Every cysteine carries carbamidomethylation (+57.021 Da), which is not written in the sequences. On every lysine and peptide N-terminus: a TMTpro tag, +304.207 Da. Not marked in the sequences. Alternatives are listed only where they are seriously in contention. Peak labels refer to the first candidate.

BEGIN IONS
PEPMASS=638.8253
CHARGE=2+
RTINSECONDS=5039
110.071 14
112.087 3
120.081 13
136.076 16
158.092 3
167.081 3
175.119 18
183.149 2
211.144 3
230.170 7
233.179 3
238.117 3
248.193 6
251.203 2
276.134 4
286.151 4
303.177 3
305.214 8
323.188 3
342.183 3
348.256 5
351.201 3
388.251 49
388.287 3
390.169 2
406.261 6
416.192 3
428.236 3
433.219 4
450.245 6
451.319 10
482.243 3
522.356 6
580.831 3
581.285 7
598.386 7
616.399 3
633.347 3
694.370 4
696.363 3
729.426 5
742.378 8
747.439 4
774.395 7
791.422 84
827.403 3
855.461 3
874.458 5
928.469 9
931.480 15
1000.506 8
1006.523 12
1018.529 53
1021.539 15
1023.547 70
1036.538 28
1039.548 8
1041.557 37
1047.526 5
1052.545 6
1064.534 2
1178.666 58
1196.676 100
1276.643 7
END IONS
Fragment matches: 175.119 = y1 +R; 303.177 = y2 +Q; 450.245 = y3 +F; 581.285 = y4 +M; 694.370 = y5 +L; 791.422 = y6 +P; 696.363 = b3 +T(ph)PL; 827.403 = b4 +M; 158.092 = y1-NH3; 286.151 = y2-NH3; 433.219 = y3-NH3; 774.395 = y6-NH3; 598.386 = b3-H3PO4; 729.426 = b4-H3PO4; 1276.643 = p; 342.183 = int. PLM; 112.087 = R-NH3 immonium; 120.081 = F immonium; 305.214 = cleaved tag
Putative peptide: T(ph)PLMFQR - near certain, 99%
Calculated mass: 1275.6371 Da
Mass error: -0.9 ppm
Matched intensity: 24%
Backbone bonds with an ion: 6 of 6
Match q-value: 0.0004

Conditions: Source species: Rattus norvegicus. Experimental condition: material: hippocampus; time: aged (70 weeks old at start); extract: phosphopeptide enrichment; tmt mix: ethanol gavage and water gavage rats; fraction: 4. For digestion, trypsin was used. Instrument used: Q Exactive HF.